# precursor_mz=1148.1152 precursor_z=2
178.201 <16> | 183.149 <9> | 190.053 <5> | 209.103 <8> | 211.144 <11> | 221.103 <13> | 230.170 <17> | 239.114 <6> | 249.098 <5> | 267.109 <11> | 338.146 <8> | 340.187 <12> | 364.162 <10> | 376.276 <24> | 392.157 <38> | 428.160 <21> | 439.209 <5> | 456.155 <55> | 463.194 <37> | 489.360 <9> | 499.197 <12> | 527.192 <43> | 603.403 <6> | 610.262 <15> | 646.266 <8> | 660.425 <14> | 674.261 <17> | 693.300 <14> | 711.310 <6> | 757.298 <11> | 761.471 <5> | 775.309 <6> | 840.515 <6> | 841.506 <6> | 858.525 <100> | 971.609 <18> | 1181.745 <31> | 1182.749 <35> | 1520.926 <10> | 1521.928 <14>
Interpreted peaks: y1+ 376.276, y2+ 489.360, y3+ 603.403, y4+ 660.425, y5+ 761.471, y6+ 858.525, y7+ 971.609, y9+ 1181.745, y12+ 1520.926, b1+ 190.053, b3+ 456.155, b4+ 527.192, b5+ 674.261, b6+ 775.309, y6-H2O+ 840.515, y6-NH3+ 841.506, b3-CH4SO+ 392.157, b4-CH4SO+ 463.194, b5-CH4SO+ 610.262, b6-CH4SO+ 711.310, b6-H2O+ 757.298, a3+ 428.160, a4+ 499.197, a5+ 646.266, PL-CO internal 183.149, HA internal 209.103, PL internal 211.144, EH-CO internal 239.114, EH-H2O internal 249.098, EH internal 267.109, EHA internal 338.146, PLE internal 340.187, intact tag 230.170, y9+ iso1 1182.749, y12+ iso1 1521.928
Likeliest peptide: (+42.01)-M(+15.99)EHAFTPLEPLLPTGNLK(+229.16) (99%)
Molecular formula: C102[13C]4H168N23[15N]O30S
Intensity explained: 92%
Backbone bonds with an ion: 13 of 17
Protein: Thiamine pyrophosphokinase 1 (Tpk1, Q9R0M5)
Taxon: Mus musculus
Neutral mass: 2294.216 Da
Residues the ladder does not order: E2-H3, P7-E9, P10-L11

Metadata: The sample was obtained from Mus musculus. Recorded for this sample: run type: fraction series; material: liver; genotype: Hlcs floxed; time: 24 h fasted; tmt mix: eGFP-injected control and iCre-injected Hlcs liver knockout; fraction: 4. Protease: trypsin. The instrument was Orbitrap Fusion Lumos, and the fragmentation method was HCD.